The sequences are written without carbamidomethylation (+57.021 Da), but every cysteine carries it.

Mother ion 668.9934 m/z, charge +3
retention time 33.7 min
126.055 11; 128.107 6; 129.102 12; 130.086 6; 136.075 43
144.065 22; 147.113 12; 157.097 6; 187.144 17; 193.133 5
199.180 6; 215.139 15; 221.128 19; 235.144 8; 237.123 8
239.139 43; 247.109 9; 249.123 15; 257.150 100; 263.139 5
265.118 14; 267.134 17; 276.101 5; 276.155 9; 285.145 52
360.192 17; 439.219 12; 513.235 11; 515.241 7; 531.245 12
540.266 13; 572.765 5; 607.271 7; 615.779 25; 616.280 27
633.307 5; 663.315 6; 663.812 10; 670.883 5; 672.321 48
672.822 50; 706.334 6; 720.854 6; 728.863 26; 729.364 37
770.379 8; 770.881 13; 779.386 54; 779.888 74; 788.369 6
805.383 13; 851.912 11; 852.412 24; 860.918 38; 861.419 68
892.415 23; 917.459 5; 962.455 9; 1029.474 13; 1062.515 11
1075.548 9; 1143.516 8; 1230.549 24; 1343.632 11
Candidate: (ac)-ELYTIISNHSHQTYEK - likely
Observed mass: 2003.958 Da
Peak identities:
m/z 129.102: y1-H2O
m/z 130.086: y1-NH3
m/z 136.075: Y immonium
m/z 144.065: a1
m/z 147.113: y1
m/z 187.144: internal TI-CO
m/z 215.139: internal TI
m/z 237.123: internal YT-CO
m/z 247.109: internal YT-H2O
m/z 257.150: a2
m/z 265.118: internal YT
m/z 267.134: b2-H2O
m/z 276.155: y2
m/z 285.145: b2
m/z 439.219: y3
m/z 515.241: y8^2
m/z 531.245: b4-H2O
m/z 540.266: y4
m/z 607.271: y10-NH3^2
m/z 615.779: y10^2
m/z 616.280: y10^2 iso1
m/z 663.315: precursor-NH3^3
m/z 663.812: y11-NH3^2
m/z 672.321: y11^2
m/z 672.822: y11^2 iso1
m/z 728.863: y12^2
m/z 729.364: y12^2 iso1
m/z 770.379: y13-H2O^2
m/z 770.881: y13-H2O^2 iso1
m/z 779.386: y13^2
m/z 779.888: y13^2 iso1
m/z 805.383: y6
m/z 851.912: y14-H2O^2
m/z 852.412: y14-NH3^2
m/z 860.918: y14^2
m/z 861.419: y14^2 iso1
m/z 892.415: y7
m/z 917.459: y15^2
m/z 1029.474: y8
m/z 1143.516: y9
m/z 1230.549: y10
m/z 1343.632: y11

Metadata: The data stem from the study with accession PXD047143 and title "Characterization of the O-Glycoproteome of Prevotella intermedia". Sample organism: Prevotella intermedia ATCC 25611 = DSM 20706. Conditions of this sample: strain: ATCC 25611. Proteolytic enzyme: trypsin. Mass spectrometer Orbitrap Fusion Lumos, fragmentation HCD.